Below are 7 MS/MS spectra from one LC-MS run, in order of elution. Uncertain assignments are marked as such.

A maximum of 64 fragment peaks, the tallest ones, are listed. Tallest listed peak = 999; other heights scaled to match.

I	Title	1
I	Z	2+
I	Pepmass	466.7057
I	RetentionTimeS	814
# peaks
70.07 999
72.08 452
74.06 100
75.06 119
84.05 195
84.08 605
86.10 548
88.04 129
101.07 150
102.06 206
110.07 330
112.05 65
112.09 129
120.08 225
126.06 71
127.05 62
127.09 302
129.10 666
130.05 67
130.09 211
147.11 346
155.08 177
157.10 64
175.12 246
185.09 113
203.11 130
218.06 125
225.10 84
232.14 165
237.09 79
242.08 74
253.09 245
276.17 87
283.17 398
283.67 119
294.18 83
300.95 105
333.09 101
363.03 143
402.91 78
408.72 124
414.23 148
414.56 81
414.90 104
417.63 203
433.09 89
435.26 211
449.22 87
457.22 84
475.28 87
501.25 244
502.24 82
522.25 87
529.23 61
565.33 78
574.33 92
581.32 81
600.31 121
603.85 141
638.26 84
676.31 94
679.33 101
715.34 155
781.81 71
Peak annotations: 70.07: imm(P), 72.08: imm(V), 175.12: y1, 501.25: y5, 232.14: y2, 715.34: y7, 112.09: imm(R-NH3), 88.04: imm(D), 218.06: b2, 600.31: y6, 333.09: b3
Sequence: GC(cam)DVGPDGR - likely

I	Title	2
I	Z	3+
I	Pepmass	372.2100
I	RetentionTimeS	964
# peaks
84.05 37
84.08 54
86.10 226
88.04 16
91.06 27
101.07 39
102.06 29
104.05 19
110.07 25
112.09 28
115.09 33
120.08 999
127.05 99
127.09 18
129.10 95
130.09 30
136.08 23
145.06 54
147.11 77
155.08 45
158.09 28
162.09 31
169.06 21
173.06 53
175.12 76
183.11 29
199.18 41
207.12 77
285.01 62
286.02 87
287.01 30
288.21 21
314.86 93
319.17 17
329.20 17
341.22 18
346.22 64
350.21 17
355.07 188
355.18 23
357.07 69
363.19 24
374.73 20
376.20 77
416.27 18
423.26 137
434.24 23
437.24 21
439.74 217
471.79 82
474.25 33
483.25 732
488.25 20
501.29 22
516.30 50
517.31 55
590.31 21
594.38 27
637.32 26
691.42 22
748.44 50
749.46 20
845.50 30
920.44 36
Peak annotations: 423.26: y8++, 129.10: y1-H2O, 314.86: y9+++, 471.79: y9++, 147.11: y1, 346.22: y6++, 145.06: a2, 84.08: imm(K-NH3), 173.06: b2, 748.44: y7, 845.50: y8, 130.09: y1-NH3, 112.09: imm(R-NH3), 594.38: y5, 691.42: y6, 374.73: y7++, 341.22: y3, 88.04: imm(D)
Sequence: GDPPGPPRPPK - very likely
Calculated monoisotopic mass: 1113.5931 Da
Cleavages seen: 7 of 10
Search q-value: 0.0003
Stretches of unproven order: G1-D2, P7-R8

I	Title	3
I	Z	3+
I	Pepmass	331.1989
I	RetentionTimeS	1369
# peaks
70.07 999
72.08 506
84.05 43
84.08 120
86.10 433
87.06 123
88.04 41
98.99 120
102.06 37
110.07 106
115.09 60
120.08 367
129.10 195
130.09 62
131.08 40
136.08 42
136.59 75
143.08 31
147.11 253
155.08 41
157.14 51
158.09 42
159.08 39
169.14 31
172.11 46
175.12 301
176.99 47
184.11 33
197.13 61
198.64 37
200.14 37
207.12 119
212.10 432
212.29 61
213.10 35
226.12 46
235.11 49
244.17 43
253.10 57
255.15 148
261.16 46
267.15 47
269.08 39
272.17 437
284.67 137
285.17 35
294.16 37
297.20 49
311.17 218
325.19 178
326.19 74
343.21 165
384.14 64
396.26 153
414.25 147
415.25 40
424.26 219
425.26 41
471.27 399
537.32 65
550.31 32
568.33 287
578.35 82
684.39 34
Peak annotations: 70.07: imm(P), 272.17: y2, 86.10: imm(L/I), 120.08: imm(F), 175.12: y1, 325.19: precursor-H2O+++, 343.21: y3, 255.15: y2-NH3, 414.25: y7-NH3++, 136.59: y2++, 326.19: y3-NH3, 261.16: b2, 172.11: y3++, 84.05: imm(Q-NH3), 158.09: y1-NH3
Sequence: FLQLFAPR - likely

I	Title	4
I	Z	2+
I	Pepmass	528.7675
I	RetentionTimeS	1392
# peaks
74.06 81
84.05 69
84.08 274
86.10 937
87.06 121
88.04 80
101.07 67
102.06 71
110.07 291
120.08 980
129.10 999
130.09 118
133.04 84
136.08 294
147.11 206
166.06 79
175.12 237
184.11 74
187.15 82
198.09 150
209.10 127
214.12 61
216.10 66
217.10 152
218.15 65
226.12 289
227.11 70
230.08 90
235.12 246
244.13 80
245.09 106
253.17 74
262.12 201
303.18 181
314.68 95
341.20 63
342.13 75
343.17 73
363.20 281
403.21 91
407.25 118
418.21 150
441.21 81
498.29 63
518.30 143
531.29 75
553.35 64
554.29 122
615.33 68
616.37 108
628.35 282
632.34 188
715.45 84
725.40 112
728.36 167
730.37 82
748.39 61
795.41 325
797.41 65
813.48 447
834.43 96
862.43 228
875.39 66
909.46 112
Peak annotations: 120.08: imm(F), 86.10: imm(L/I), 795.41: y6, 136.08: imm(Y), 175.12: y1, 262.12: b2, 632.34: y5, 518.30: y4, 87.06: imm(N), 909.46: y7, 245.09: b2-NH3, 74.06: imm(T), 102.06: imm(E), 84.05: imm(E-H2O), 615.33: y5-NH3
Sequence: FNYNTLER - very likely
Calculated monoisotopic mass: 1055.5036 Da
Cleavages seen: 5 of 7
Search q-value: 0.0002
Stretches of unproven order: T5-E7

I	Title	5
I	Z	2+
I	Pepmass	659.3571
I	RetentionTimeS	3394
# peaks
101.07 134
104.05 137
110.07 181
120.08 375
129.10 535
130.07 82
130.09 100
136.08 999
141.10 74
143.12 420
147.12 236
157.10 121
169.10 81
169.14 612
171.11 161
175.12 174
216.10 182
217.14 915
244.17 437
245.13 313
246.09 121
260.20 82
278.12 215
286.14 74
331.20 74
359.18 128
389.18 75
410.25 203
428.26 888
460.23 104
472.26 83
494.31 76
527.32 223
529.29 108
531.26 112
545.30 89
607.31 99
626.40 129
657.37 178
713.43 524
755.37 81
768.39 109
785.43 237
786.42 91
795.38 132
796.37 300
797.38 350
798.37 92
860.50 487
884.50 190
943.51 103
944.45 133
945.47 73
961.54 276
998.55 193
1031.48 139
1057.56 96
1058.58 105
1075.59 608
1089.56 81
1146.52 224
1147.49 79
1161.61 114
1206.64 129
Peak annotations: 136.08: imm(Y), 129.10: a2, 120.08: imm(F), 785.43: y6, 147.12: y1, 998.55: y8, 884.50: y7, 657.37: y5, 101.07: imm(Q), 157.10: b2, 1161.61: y9, 130.09: y1-NH3, 260.20: y2, 494.31: y4
Sequence: GVYNVQYSFIK - very likely
Calculated monoisotopic mass: 1316.6765 Da
Cleavages seen: 8 of 10
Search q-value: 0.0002
Stretches of unproven order: G1-V2, S8-F9

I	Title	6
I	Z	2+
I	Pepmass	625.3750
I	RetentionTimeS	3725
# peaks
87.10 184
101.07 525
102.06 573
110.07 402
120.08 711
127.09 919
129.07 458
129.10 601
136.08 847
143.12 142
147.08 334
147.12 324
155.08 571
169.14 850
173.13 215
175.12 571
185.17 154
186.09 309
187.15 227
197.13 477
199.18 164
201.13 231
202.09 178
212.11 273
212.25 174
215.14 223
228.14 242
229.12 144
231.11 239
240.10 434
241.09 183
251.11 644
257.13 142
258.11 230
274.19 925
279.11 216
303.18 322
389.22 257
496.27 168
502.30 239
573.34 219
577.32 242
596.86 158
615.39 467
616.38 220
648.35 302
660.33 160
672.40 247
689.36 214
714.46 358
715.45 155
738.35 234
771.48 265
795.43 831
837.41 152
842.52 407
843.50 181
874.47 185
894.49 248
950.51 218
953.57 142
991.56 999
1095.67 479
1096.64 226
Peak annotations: 127.09: a2, 129.10: y1-H2O, 155.08: b2, 1095.67: y11, 147.12: y1, 771.48: y8, 389.22: y4, 672.40: y7, 502.30: y5, 616.38: precursor-H2O++, 573.34: y6, 843.50: b9-H2O, 596.86: y12++
Sequence: GPPNIVVAIAGNK - very likely
Calculated monoisotopic mass: 1248.7190 Da
Cleavages seen: 8 of 12
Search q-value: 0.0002
Stretches of unproven order: P3-I5, A10-N12

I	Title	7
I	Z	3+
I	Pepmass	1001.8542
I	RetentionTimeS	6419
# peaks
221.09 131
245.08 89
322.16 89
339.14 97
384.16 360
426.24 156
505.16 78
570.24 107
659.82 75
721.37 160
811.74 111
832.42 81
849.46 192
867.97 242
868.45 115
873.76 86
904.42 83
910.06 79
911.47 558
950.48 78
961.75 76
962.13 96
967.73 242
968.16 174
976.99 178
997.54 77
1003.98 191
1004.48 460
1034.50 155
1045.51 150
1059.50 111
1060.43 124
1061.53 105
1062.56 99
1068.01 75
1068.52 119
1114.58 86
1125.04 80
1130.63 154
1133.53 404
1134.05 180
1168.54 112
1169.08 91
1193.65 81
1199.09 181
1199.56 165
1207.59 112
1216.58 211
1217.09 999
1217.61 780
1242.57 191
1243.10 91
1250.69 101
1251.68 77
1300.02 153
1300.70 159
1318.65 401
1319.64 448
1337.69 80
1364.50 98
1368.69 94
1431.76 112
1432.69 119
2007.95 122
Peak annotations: 1003.98: b20++, 968.16: y28+++, 1045.51: b21-H2O++, 1432.69: b14-H2O, 1061.53: b10-H2O, 1250.69: y12, 1243.10: b24++, 1193.65: y11, 832.42: y16-H2O++, 1337.69: y13, 950.48: b9, 997.54: y9
Sequence: TVAEHVEAIEGSVQESSGPVTTIYMLAGK - toss-up

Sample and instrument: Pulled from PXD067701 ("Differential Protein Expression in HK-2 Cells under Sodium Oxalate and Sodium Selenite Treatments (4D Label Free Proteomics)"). Species: Homo sapiens. Sample conditions: strain: HK-2; material: cells. Cleavage enzyme: trypsin. Note that the data were acquired on Q Exactive with HCD fragmentation.